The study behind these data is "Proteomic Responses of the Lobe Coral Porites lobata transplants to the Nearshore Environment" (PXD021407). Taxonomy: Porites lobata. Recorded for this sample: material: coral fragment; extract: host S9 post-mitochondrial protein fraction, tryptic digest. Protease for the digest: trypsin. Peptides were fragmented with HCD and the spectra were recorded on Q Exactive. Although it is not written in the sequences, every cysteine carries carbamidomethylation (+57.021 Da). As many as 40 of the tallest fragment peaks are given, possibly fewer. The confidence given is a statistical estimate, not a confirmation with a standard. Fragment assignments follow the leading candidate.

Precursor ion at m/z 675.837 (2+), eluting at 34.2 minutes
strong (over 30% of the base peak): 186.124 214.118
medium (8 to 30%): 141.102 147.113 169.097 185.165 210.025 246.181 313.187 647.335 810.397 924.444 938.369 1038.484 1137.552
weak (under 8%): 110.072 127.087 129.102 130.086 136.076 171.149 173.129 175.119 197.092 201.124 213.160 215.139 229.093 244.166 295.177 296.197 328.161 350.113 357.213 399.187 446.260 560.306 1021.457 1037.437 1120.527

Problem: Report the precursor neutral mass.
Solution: 1349.659 Da; that is (m/z − 1.00728) times 2.

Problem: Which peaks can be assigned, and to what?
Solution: 147.113 y1 | 246.181 y2 | 446.260 y4 | 560.306 y5 | 647.335 y6 | 810.397 y7 | 924.444 y8 | 1038.484 y9 | 1137.552 y10 | 214.118 b2 | 313.187 b3 | 129.102 y1-H2O | 130.086 y1-NH3 | 357.213 y3-H2O | 1021.457 y9-NH3 | 1120.527 y10-NH3 | 197.092 b2-NH3 | 295.177 b3-H2O | 186.124 a2 | 229.093 int(NN) | 328.161 int(VNN) | 136.076 Y immonium

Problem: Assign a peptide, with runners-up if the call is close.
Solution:
- NVVNNYSNAEVK (0.99)

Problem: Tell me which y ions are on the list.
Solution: y1, y2, y4, y5, y6, y7, y8, y9 and y10.

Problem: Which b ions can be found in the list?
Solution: b2 and b3.

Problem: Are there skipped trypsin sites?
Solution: None.

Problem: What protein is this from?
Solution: ENTH domain-containing protein (PLOB_00038633, A0ABN8P7K5), residues 9 to 20.